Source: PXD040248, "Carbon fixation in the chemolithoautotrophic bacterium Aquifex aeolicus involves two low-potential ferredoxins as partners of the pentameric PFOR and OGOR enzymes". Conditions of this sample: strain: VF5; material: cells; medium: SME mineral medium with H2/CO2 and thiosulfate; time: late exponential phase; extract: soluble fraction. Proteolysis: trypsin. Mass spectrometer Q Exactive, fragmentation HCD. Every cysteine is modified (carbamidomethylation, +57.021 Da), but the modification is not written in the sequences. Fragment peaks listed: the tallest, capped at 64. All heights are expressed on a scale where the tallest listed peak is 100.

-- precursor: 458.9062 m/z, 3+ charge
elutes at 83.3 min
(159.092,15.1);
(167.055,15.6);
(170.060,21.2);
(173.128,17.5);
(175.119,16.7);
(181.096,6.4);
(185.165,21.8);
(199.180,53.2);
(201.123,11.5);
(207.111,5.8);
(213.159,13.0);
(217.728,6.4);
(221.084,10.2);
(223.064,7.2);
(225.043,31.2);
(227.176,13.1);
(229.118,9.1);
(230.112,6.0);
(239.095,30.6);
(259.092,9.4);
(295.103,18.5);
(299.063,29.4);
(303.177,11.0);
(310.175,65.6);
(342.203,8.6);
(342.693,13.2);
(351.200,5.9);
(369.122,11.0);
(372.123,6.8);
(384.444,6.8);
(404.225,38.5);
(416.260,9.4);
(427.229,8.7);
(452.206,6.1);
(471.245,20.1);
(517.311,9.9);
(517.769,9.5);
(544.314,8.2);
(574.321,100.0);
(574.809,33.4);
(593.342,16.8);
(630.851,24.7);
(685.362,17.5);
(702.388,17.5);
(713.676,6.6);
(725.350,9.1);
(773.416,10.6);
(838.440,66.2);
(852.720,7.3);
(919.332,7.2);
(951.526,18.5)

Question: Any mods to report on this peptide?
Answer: No modifications to list.

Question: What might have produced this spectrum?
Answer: {"IVEEMAQGLTQR": "99%"}

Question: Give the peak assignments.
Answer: y1 at 175.119; a2 at 185.165; b2 at 213.159; y2 at 303.177; b3 at 342.203; y6-H2O++ at 342.693; y3 at 404.225; b4 at 471.245; y4 at 517.311; y6-NH3 at 685.362; y6 at 702.388; y7 at 773.416

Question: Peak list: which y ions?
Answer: y1, y2, y3, y4, y6 and y7.

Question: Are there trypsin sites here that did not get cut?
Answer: The peptide contains none.